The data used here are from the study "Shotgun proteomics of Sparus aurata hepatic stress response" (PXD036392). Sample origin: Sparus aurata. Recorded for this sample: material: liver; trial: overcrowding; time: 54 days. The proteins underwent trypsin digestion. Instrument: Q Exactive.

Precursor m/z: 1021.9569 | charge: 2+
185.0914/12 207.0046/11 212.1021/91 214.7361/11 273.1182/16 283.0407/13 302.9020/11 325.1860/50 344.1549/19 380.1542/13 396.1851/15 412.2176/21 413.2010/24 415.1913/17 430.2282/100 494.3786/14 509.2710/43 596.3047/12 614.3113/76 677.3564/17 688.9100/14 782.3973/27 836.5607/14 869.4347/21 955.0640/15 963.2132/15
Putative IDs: {"GSQAANQDNSSNSPAPSPNLS": 0.90}
Modifications: none; Theoretical neutral mass: 2041.8937 Da; Precursor mass error: +2.7 ppm; Protein match: selenide, water dikinase (SEPHS2, A0A671TV49); Order not fixed by the main ion series: G1-Q3, N6-N12, P14-A15, P16-S17, P18-S21
Fragment matches:
y4 430.2282
PN internal 212.1021
y6 614.3113
PNL internal 325.1860
PSPNL internal 509.2710
y8 782.3973
y4-NH3 413.2010
y4-H2O 412.2176
y9 869.4347
b4 344.1549
b5 415.1913
b3 273.1182
PSPN internal 396.1851
y6-H2O 596.3047
SP internal 185.0914